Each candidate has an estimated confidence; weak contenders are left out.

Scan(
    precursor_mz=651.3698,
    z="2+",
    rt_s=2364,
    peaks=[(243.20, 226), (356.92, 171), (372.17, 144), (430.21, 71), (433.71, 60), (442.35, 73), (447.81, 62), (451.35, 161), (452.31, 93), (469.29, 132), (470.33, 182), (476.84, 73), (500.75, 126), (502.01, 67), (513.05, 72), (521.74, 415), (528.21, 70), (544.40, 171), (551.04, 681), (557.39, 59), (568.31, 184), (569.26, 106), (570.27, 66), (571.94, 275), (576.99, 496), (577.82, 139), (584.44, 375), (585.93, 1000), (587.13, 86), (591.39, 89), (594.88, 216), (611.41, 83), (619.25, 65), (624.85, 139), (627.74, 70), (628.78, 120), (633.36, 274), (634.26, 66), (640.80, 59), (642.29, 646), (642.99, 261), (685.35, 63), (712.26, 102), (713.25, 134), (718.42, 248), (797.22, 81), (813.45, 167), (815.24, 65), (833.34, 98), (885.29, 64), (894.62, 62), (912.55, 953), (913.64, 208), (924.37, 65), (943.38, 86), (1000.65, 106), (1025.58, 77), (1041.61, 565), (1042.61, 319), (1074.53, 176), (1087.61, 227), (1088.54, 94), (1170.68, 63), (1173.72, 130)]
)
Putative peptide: KVKIDQTVEEL
Certainty: very high
Competing matches: n/a
Mods: none
Bond coverage: 9 of 10
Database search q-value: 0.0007
Order not fixed by the main ion series: K3-I4
Peak identities: 243.20 [y(2)-18], 356.92 [b(6)^2], 372.17 [y(3)-18], 451.35 [b(4)-18], 469.29 [b(4)], 584.44 [b(5)], 585.93 [b(10)^2], 642.29 [prec-18^2], 718.42 [y(6)], 813.45 [b(7)], 833.34 [y(7)], 894.62 [b(8)-18], 912.55 [b(8)], 913.64 [b(8)+i], 1041.61 [b(9)], 1042.61 [b(9)+i], 1074.53 [y(9)], 1170.68 [b(10)], 1173.72 [y(10)]

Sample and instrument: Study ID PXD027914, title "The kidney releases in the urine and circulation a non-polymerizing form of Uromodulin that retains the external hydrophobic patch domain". Organism of origin: Homo sapiens. The digestion used chymotrypsin. The spectra were recorded with CID fragmentation. Fragment tolerance: 0.5 m/z.